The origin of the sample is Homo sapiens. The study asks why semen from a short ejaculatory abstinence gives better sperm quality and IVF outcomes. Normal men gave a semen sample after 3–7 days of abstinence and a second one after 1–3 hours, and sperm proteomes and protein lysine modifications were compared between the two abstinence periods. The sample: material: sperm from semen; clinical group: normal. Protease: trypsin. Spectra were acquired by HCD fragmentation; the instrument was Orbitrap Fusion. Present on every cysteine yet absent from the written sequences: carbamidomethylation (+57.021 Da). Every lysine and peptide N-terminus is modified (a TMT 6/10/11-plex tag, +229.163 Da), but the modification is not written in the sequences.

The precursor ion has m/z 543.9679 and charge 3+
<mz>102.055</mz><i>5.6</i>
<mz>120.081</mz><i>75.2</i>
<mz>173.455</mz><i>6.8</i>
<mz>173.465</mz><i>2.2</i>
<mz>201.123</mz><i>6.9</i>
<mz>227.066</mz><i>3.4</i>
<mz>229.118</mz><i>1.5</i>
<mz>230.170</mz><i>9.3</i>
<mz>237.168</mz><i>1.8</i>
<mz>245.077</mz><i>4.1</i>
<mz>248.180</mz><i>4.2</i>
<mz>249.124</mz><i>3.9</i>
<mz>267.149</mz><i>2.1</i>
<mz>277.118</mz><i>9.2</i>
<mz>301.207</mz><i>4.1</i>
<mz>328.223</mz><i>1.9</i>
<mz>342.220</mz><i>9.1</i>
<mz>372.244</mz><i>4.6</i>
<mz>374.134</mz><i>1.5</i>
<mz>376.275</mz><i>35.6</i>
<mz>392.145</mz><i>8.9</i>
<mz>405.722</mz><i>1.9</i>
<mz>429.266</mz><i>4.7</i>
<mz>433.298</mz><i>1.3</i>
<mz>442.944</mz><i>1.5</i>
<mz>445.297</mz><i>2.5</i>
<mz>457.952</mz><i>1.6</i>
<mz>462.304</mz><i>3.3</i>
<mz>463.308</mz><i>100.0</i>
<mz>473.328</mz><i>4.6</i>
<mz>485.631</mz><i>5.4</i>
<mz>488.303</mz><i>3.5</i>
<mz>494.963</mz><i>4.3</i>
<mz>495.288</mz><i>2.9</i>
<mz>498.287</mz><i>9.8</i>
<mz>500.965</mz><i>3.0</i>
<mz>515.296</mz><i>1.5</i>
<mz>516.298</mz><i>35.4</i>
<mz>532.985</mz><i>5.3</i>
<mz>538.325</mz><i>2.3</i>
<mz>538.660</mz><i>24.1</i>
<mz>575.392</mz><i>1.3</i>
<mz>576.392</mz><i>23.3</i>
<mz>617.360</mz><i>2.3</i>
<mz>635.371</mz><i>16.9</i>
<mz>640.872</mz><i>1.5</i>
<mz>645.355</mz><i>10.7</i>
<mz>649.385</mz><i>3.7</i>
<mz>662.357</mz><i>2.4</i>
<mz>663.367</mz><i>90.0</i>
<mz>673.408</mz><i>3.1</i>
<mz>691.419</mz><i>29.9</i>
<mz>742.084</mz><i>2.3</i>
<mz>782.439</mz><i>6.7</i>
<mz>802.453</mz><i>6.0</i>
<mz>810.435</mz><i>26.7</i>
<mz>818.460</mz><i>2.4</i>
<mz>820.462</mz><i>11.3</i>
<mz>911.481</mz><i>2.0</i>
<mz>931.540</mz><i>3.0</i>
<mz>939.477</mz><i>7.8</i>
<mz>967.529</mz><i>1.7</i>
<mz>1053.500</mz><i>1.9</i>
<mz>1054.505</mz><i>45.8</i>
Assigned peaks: 376.275 [y1+], 463.308 [y2+], 576.392 [y3+], 691.419 [y4+], 820.462 [y5+], 967.529 [y6+], 301.207 [b1+], 372.244 [b2+], 429.266 [b3+], 516.298 [b4+], 663.367 [b5+], 810.435 [b6+], 939.477 [b7+], 1054.505 [b8+], 445.297 [y2-H2O+], 673.408 [y4-H2O+], 802.453 [y5-H2O+], 498.287 [b4-H2O+], 645.355 [b5-H2O+], 488.303 [a4+], 635.371 [a5+], 782.439 [a6+], 911.481 [a7+], 201.123 [LS internal], 227.066 [ED-H2O internal], 229.118 [DL internal], 245.077 [ED internal], 249.124 [FE-CO internal], 277.118 [FE internal], 374.134 [FED-H2O internal], 392.145 [FED internal], 102.055 [immonium E], 120.081 [immonium F], 230.170 [intact tag]
Likeliest peptide: AAGSFFEDLSK [0.99]
Error: +0.2 ppm
Explained intensity: 85%
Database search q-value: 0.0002
Protein: Ciliary microtubule associated protein 1B (CIMAP1B, A8MYP8)
Protein positions: 170-180
Taxon: Homo sapiens